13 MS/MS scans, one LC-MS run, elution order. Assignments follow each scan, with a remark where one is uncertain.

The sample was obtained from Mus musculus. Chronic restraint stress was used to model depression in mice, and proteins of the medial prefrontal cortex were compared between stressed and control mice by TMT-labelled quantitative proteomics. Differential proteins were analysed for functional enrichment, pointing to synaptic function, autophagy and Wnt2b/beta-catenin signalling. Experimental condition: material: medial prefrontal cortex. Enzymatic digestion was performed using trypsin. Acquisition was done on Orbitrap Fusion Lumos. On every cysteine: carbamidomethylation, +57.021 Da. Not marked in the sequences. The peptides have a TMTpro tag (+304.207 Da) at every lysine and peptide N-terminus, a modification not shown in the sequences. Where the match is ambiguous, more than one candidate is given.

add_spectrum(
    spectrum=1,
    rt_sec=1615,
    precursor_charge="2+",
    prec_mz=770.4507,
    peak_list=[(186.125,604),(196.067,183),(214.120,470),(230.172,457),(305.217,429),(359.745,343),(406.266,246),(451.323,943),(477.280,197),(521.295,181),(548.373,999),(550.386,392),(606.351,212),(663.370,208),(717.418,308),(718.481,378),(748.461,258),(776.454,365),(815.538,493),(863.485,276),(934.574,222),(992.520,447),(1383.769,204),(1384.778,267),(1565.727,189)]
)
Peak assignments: 548.373 -> y2; 451.323 -> y1; 992.520 -> b7; 305.217 -> tag ion; 776.454 -> b5; 863.485 -> b6; 748.461 -> a5; 406.266 -> b1; 934.574 -> y6; 606.351 -> b3; 663.370 -> b4
Hits:
1. TAEGLSEPK, 0.99
Calculated monoisotopic mass: 1538.8801 Da | Bonds covered: 7 of 8 | Protein: BTB/POZ domain-containing protein KCTD3 (Kctd3, Q8BFX3)

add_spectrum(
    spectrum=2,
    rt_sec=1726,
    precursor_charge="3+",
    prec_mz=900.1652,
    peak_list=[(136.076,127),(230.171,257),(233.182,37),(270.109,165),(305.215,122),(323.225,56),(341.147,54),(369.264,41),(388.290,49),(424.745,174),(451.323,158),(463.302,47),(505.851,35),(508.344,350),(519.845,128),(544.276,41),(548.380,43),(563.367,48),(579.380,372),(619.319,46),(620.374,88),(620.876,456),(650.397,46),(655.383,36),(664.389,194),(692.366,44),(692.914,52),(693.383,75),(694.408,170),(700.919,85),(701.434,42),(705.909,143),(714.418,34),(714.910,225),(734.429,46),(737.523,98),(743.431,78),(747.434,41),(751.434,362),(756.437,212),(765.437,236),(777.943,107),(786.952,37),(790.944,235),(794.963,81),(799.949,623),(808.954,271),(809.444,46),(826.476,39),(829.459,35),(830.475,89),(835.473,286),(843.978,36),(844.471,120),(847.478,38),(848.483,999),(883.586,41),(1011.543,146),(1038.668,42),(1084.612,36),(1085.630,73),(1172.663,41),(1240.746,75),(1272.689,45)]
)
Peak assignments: 848.483 -> y6; 799.949 -> b10-H2O++; 620.876 -> b6++; 579.380 -> y3; 751.434 -> y5; 508.344 -> y2; 835.473 -> b11-H2O++; 808.954 -> b10++; 765.437 -> b9++; 714.910 -> b8++; 756.437 -> b9-H2O++; 664.389 -> b7++; 424.745 -> y6++; 694.408 -> y4; 270.109 -> internal PGD; 451.323 -> y1; 1011.543 -> y7; 705.909 -> b8-H2O++; 519.845 -> b4++; 136.076 -> immonium Y; 305.215 -> tag ion; 844.471 -> b11++; 737.523 -> b1; 830.475 -> y6-H2O; 1240.746 -> b6; 341.147 -> internal PGDA; 563.367 -> b5++; 463.302 -> b3++; 1038.668 -> b4; 369.264 -> b1++; 655.383 -> b7-H2O++
Hits:
1. KTSLSDSTTSAYPGDAGK, 0.99
Calculated monoisotopic mass: 2697.4643 Da | Bonds covered: 16 of 17 | Protein: Rab3 GTPase-activating protein catalytic subunit (Rab3gap1, Q80UJ7)

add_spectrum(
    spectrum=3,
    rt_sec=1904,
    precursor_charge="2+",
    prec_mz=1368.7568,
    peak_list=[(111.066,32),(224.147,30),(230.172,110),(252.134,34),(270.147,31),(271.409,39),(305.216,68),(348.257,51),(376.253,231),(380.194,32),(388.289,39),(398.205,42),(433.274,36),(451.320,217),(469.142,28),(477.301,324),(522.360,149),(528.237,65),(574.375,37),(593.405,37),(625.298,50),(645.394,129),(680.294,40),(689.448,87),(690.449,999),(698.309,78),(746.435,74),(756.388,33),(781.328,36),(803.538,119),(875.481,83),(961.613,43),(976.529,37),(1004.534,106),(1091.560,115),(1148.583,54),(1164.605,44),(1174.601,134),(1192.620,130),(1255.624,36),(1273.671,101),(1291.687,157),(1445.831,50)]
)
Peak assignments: 690.449 -> y4; 477.301 -> b2; 376.253 -> b1; 451.320 -> y1; 1291.687 -> b10; 522.360 -> y2; 1174.601 -> b9-H2O; 1192.620 -> b9; 645.394 -> b4; 803.538 -> y5; 1091.560 -> b8; 1004.534 -> b7; 1273.671 -> b10-H2O; 875.481 -> b6; 746.435 -> b5; 305.216 -> tag ion; 348.257 -> a1; 1445.831 -> y12; 961.613 -> y7; 398.205 -> internal PATQ; 593.405 -> y3; 976.529 -> a7; 252.134 -> internal TPA-H2O; 270.147 -> internal TPA
Hits:
1. ATPATEESTVPATQSSALPAAK, 0.99
Calculated monoisotopic mass: 2735.4838 Da | Bonds covered: 15 of 21 | Protein: CaM kinase-like vesicle-associated protein (Camkv, Q3UHL1)

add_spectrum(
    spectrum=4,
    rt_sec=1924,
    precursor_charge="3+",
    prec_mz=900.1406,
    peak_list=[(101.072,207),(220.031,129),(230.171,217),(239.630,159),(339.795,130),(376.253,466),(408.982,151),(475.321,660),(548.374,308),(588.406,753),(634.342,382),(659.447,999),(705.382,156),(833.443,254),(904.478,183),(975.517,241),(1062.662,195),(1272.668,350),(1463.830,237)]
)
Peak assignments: 634.342 -> b3; 548.374 -> y2; 833.443 -> b5; 975.517 -> b7; 1463.830 -> y11; 101.072 -> immonium Q; 1062.662 -> y7; 904.478 -> b6; 705.382 -> b4
Hits:
1. EAEAQAAMEANSEGSLTRPK, 0.90
Calculated monoisotopic mass: 2697.3889 Da | Bonds covered: 8 of 19 | Protein: Complexin-1 (Cplx1, P63040)

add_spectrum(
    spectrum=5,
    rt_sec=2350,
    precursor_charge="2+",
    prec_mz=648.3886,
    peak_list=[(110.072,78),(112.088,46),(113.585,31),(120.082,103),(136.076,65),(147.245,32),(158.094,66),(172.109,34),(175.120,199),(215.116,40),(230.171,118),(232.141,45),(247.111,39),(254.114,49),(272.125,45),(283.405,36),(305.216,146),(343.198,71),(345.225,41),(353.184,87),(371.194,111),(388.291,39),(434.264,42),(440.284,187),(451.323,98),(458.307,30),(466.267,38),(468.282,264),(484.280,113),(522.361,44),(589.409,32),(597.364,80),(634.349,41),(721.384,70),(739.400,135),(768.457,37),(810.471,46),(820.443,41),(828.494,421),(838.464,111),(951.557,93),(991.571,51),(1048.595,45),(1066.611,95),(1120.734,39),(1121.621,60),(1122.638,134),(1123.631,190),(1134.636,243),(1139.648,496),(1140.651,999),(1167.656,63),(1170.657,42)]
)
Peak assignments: 828.494 -> y8; 468.282 -> b1; 175.120 -> y1; 440.284 -> a1; 305.216 -> tag ion; 739.400 -> b4; 484.280 -> internal PSSVL; 838.464 -> b5; 371.194 -> internal PSSV; 951.557 -> b6; 597.364 -> internal PSSVLL; 721.384 -> b4-H2O; 158.094 -> y1-NH3; 136.076 -> immonium Y; 254.114 -> internal PSS-H2O; 810.471 -> y8-H2O; 112.088 -> immonium R-NH3; 272.125 -> internal PSS; 232.141 -> y2; 345.225 -> y3; 634.349 -> b3-H2O; 820.443 -> b5-H2O; 215.116 -> y2-NH3; 458.307 -> y4
Hits:
1. YPSSVLLGR, 0.99
Calculated monoisotopic mass: 1294.7570 Da | Bonds covered: 6 of 8 | Protein: Reticulon-3 (Rtn3, Q9ES97)

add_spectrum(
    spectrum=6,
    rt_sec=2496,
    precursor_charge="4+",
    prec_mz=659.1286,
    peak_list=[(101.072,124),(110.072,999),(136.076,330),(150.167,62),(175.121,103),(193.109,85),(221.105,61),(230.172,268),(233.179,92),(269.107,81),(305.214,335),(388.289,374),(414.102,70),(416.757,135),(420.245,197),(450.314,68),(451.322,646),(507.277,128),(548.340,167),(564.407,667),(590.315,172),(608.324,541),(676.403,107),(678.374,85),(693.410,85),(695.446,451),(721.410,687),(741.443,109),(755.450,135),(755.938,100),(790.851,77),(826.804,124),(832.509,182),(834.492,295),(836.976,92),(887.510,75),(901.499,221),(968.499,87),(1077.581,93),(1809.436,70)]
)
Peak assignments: 110.072 -> immonium H; 721.410 -> b4; 564.407 -> y2; 451.322 -> y1; 608.324 -> b3; 695.446 -> y3; 305.214 -> tag ion; 136.076 -> immonium Y; 834.492 -> b5; 901.499 -> b10++; 420.245 -> b1; 832.509 -> y4; 590.315 -> b3-H2O; 548.340 -> internal DK; 755.450 -> b8++; 416.757 -> y4++; 507.277 -> b2; 101.072 -> immonium Q; 676.403 -> internal QDK; 1077.581 -> b7; 836.976 -> b9++; 693.410 -> a4; 269.107 -> internal HM
Hits:
1. DSTLLQDKYEHMLK, 0.99
Calculated monoisotopic mass: 2632.4716 Da | Bonds covered: 12 of 13

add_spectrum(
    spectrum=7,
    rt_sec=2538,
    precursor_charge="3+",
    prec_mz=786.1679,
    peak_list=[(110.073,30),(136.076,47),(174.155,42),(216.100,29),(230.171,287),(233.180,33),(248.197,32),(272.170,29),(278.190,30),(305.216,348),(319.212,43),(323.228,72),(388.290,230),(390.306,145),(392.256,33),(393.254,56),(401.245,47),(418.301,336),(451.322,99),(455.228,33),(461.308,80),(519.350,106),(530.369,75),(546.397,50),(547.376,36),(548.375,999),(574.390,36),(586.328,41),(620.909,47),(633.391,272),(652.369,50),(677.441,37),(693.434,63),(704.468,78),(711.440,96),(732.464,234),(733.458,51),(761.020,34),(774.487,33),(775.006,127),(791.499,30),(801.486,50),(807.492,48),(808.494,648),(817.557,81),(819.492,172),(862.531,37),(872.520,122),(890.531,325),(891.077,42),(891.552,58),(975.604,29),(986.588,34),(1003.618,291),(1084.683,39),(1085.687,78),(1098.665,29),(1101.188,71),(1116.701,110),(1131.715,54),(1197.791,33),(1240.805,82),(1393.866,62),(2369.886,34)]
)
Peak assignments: 548.375 -> y2; 808.494 -> y4; 305.216 -> tag ion; 418.301 -> b1; 890.531 -> b6; 1003.618 -> b7; 633.391 -> b3; 732.464 -> b4; 819.492 -> b5; 390.306 -> a1; 775.006 -> b9++; 872.520 -> b6-H2O; 1116.701 -> b8; 519.350 -> b2; 451.322 -> y1; 711.440 -> y3; 1240.805 -> y5; 704.468 -> a4; 530.369 -> y2-H2O; 693.434 -> y3-H2O; 546.397 -> internal IK; 801.486 -> b5-H2O; 136.076 -> immonium Y; 620.909 -> y5++; 677.441 -> y6++; 862.531 -> a6; 986.588 -> b7-NH3; 791.499 -> a5; 216.100 -> internal TN
Hits:
1. ITNVSAIIKPYPK, 0.99
Calculated monoisotopic mass: 2355.4711 Da | Bonds covered: 12 of 12 | Protein: Phosphatidylinositol 4-kinase alpha (Pi4ka, E9Q3L2)

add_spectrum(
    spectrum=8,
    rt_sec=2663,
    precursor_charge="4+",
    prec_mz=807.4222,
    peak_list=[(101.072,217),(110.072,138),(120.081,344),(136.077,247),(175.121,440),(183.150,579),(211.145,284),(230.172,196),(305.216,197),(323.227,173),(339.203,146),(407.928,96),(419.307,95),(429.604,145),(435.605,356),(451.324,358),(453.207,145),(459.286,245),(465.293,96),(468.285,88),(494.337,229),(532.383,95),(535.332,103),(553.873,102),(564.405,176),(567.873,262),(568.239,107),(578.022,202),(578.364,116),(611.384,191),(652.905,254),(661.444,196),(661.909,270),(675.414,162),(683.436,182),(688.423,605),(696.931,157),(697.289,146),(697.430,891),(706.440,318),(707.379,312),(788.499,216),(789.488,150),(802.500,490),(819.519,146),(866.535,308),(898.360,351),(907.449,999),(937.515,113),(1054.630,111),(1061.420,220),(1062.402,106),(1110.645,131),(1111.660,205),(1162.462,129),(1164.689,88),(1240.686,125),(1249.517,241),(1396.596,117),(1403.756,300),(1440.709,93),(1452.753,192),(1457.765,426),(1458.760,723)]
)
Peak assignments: 697.430 -> b7++; 688.423 -> b7-H2O++; 183.150 -> internal PI-CO; 802.500 -> b9++; 175.121 -> y1; 898.360 -> y7; 120.081 -> immonium F; 866.535 -> b10++; 211.145 -> internal PI; 661.909 -> b6++; 567.873 -> b4++; 652.905 -> b6-H2O++; 136.077 -> immonium Y; 1249.517 -> y10; 494.337 -> b3++; 1061.420 -> y8; 101.072 -> immonium Q; 578.022 -> b10+++; 305.216 -> tag ion; 611.384 -> b5++; 697.289 -> y5; 339.203 -> internal PIQ; 453.207 -> y3; 110.072 -> immonium H; 1162.462 -> y9; 1396.596 -> y11; 568.239 -> y4; 535.332 -> b9+++; 407.928 -> b5+++; 465.293 -> b7+++
Hits:
1. KIHFSTAPIQVFSTYSNEDYDR, 0.99
Calculated monoisotopic mass: 3225.6592 Da | Bonds covered: 16 of 21 | Protein: Neurabin-2 (Ppp1r9b, Q6R891)

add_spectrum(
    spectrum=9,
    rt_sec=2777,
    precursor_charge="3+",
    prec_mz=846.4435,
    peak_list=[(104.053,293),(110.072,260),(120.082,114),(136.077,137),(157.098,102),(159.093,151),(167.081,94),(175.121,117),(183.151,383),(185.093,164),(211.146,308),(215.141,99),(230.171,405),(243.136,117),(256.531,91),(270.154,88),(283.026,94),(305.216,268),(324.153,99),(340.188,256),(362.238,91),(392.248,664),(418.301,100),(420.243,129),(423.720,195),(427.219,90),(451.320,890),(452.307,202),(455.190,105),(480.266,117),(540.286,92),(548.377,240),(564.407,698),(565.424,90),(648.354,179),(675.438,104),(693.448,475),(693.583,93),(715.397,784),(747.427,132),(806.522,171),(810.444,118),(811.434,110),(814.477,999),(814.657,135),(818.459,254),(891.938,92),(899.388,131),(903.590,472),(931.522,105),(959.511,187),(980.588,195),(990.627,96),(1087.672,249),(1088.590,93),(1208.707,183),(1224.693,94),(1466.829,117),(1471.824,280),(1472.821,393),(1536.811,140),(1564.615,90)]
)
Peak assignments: 451.320 -> y1; 715.397 -> b4; 564.407 -> y2; 392.248 -> b1; 693.448 -> y3; 903.590 -> y5; 104.053 -> immonium M; 305.216 -> tag ion; 340.188 -> internal PLE; 1087.672 -> y7; 959.511 -> b6; 806.522 -> y4; 931.522 -> a6; 675.438 -> y3-H2O; 990.627 -> y6; 427.219 -> internal SPLE
Hits:
1. SPPEMLESDCPSPLELK, 0.99
Calculated monoisotopic mass: 2536.3050 Da | Bonds covered: 10 of 16 | Protein: Dual specificity calcium/calmodulin-dependent 3',5'-cyclic nucleotide phosphodiesterase 1B (Pde1b, Q01065)

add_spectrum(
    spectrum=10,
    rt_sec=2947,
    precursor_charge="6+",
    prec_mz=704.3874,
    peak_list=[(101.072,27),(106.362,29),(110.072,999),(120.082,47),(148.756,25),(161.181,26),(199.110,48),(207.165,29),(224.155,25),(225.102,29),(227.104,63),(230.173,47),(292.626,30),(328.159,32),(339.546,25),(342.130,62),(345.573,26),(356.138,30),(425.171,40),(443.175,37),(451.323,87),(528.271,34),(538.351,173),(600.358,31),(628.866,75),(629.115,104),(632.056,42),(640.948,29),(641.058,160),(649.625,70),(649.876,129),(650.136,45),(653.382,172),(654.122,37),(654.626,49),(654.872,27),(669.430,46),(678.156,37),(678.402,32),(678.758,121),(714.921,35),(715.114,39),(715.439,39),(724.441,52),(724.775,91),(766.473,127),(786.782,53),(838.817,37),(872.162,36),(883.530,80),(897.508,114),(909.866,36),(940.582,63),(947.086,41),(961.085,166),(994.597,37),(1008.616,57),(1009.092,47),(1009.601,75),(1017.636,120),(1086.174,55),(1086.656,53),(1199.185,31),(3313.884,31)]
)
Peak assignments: 110.072 -> immonium H; 538.351 -> y2; 653.382 -> y3; 961.085 -> b11++; 641.058 -> b11+++; 766.473 -> y4; 678.758 -> b12+++; 1017.636 -> b12++; 897.508 -> y5; 724.775 -> b13+++ isotope; 451.323 -> y1; 227.104 -> internal PE; 342.130 -> internal PED; 1008.616 -> b12-H2O++; 1086.174 -> b13++; 724.441 -> b13+++; 199.110 -> internal PE-CO; 120.082 -> immonium F; 1199.185 -> b15++; 356.138 -> internal SHM; 225.102 -> internal SH; 101.072 -> immonium Q
Hits:
1. SKPLLFRPIMELHPEDTLQMDSHMLDSK, 0.90
Calculated monoisotopic mass: 4220.2618 Da | Bonds covered: 9 of 27 | Protein: Leucine carboxyl methyltransferase 1 (Lcmt1, A2RTH5)

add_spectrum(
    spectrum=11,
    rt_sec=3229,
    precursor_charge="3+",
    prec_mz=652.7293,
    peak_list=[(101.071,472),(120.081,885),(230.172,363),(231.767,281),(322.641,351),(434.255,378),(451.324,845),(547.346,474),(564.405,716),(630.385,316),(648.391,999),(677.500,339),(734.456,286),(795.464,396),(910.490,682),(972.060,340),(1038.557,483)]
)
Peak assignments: 648.391 -> b3; 120.081 -> immonium F; 451.324 -> y1; 564.405 -> y2; 910.490 -> b5; 1038.557 -> b6; 547.346 -> b2; 101.071 -> immonium Q; 795.464 -> b4; 434.255 -> b1; 677.500 -> y3; 630.385 -> b3-H2O
Hits:
1. ELTFDQLQLLK, 0.99
Calculated monoisotopic mass: 1955.1589 Da | Bonds covered: 9 of 10 | Protein: Glycerophosphocholine phosphodiesterase GPCPD1 (Gpcpd1, Q8C0L9)

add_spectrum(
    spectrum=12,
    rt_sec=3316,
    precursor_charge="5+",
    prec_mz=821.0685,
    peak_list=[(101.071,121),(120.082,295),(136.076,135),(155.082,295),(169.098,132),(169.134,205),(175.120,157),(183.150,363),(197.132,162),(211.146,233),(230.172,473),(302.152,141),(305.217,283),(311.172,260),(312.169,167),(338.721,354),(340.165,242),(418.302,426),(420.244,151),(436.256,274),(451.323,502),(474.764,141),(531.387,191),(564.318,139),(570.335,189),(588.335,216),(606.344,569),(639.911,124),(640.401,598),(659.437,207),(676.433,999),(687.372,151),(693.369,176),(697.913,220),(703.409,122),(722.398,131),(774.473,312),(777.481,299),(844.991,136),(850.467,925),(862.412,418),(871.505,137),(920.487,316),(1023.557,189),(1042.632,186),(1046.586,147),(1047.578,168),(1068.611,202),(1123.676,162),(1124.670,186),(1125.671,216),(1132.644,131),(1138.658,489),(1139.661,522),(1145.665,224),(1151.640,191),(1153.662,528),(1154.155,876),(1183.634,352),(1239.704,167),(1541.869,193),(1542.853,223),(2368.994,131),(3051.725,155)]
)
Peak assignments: 676.433 -> y3; 850.467 -> b5; 606.344 -> b3; 451.323 -> y1; 338.721 -> y3++; 777.481 -> y4; 120.082 -> immonium F; 305.217 -> tag ion; 311.172 -> internal PVN; 340.165 -> internal PAGN; 588.335 -> b3-H2O; 420.244 -> b1; 1046.586 -> b7; 101.071 -> immonium Q
Hits:
1. DVSPFPVNPGSIVKDEALAVPAGNPLMTPQK, 0.90
Calculated monoisotopic mass: 4100.2802 Da | Bonds covered: 7 of 30 | Protein: Dedicator of cytokinesis protein 9 (Dock9, Q8BIK4)
Probable co-eluting peptide: MQEQVPGFTPGLAILQVGDR/3 at m/z 820.78, with 175.120 -> y1; 564.318 -> b2; 871.505 -> y8; 920.487 -> b5; 1138.658 -> y11; 1239.704 -> y12

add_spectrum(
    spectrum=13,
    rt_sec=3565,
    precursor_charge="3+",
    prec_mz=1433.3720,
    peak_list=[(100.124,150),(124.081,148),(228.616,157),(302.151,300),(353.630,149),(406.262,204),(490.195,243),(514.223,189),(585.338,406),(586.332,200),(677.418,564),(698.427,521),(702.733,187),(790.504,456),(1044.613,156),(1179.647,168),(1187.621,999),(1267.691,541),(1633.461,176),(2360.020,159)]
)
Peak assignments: 1187.621 -> y10; 677.418 -> b4; 1267.691 -> b10; 698.427 -> y6; 790.504 -> b5; 585.338 -> y5; 302.151 -> internal FGP; 490.195 -> internal PYND; 406.262 -> b1
Hits:
1. TLSAISSSTDPTSYDGFGPFMPGFETIPYNDLPALER, 0.60